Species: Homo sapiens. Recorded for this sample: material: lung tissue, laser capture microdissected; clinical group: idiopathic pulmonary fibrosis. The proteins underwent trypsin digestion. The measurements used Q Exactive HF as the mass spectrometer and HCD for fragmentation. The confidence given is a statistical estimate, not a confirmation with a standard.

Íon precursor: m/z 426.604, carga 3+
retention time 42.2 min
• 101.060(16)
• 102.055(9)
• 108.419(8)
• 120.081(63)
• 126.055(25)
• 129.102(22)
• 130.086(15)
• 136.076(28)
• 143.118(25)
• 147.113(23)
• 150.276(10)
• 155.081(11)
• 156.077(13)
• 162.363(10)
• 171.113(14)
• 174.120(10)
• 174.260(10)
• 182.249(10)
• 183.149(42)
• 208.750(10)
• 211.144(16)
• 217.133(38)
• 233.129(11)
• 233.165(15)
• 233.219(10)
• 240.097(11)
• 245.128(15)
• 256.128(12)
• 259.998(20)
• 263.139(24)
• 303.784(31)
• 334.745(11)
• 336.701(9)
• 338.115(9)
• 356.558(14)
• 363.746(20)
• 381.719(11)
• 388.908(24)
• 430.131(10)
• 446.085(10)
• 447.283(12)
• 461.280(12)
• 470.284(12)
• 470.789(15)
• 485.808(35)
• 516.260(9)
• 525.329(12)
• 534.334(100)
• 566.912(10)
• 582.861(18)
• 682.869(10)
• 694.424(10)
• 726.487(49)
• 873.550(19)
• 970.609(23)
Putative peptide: LPPPFPLK(me)QVK
Match probability: 85%
Modifications: methylation on K8
Molecular formula: C64H104N14O13
Intensity explained: 52%
Cleavages seen: 6 of 10
Measured neutral mass: 1276.790 Da
Order not fixed by the main ion series: P6-V10
Peaks accounted for:
534.334 y9++
120.081 immonium F
726.487 y6
183.149 a2
217.133 internal PF-CO
485.808 y8++
388.908 y10+++
147.113 y1
970.609 y8
129.102 y1-H2O
363.746 y6++
873.550 y7
582.861 y10++
211.144 b2
245.128 internal PF
130.086 y1-NH3
356.558 y9+++
694.424 internal PPFPLK(me)